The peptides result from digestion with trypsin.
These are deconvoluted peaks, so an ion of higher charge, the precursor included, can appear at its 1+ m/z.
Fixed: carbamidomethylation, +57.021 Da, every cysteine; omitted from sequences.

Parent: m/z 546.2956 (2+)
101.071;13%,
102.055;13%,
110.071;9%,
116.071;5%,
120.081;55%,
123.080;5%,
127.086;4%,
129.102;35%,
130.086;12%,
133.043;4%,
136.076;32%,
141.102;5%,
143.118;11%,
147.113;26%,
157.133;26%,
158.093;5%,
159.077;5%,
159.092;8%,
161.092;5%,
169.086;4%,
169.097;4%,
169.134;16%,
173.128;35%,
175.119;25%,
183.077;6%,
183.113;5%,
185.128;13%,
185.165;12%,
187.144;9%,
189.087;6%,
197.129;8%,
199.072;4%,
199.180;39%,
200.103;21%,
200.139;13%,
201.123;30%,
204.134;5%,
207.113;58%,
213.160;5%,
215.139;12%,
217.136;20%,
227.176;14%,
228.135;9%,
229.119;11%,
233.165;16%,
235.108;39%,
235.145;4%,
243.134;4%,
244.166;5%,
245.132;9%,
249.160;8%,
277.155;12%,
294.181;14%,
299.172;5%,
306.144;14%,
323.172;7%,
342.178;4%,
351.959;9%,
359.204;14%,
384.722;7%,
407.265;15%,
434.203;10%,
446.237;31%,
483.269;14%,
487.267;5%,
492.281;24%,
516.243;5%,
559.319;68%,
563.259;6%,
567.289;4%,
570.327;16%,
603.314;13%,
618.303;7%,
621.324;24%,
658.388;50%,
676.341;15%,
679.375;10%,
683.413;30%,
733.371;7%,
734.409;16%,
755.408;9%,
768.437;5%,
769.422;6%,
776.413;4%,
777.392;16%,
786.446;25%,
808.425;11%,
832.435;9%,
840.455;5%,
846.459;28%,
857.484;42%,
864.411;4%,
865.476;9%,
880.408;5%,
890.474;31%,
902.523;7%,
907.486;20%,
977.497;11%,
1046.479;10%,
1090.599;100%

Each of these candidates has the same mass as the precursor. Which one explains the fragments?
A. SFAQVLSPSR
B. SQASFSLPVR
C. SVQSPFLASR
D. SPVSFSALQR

A.

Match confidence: almost certain, 99%
Assignments:
175.119 y1 +R
359.204 y3 +PS
446.237 y4 +S
559.319 y5 +L
658.388 y6 +V
786.446 y7 +Q
857.484 y8 +A
235.108 b2 +SF
306.144 b3 +A
434.203 b4 +Q
158.093 y1-NH3
342.178 y3-NH3
768.437 y7-H2O
769.422 y7-NH3
384.722 y7-H2O++
840.455 y8-NH3
516.243 b5-NH3
207.113 a2
299.172 internal AQV
101.071 Q immonium
120.081 F immonium